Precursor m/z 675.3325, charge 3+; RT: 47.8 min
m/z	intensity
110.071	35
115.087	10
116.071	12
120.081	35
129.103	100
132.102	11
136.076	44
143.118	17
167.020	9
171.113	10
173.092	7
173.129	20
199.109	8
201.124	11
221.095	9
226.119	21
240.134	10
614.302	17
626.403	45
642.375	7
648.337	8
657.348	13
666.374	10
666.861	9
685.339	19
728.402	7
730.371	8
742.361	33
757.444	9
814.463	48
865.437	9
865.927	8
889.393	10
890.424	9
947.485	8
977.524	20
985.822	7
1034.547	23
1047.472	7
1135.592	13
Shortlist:
#1 NRGASQAGM(ox)TGYGMPRQIL, firm
Formula: C83H138N28O27S2
Mass error: +1.4 ppm
Matched intensity: 44%
Bonds covered: 10 of 18
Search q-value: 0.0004
Protein match: Transgelin-2 (TAGLN2, P37802)
Organism: Homo sapiens
Fragment matches:
y1: 132.102
y5: 626.403
y6: 757.444
y7: 814.463
y8: 977.524
y9: 1034.547
y10: 1135.592
b6: 614.302
b7: 685.339
b8: 742.361
b9: 889.393
b11: 1047.472
a7: 657.348
imm. Y: 136.076

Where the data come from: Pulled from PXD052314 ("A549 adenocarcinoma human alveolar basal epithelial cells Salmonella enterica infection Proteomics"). The study covers Escherichia coli and Homo sapiens. Sample conditions: strain: A549; material: cells. No protease was added before measurement. Spectra were acquired by HCD fragmentation; the instrument was Orbitrap Exploris 480.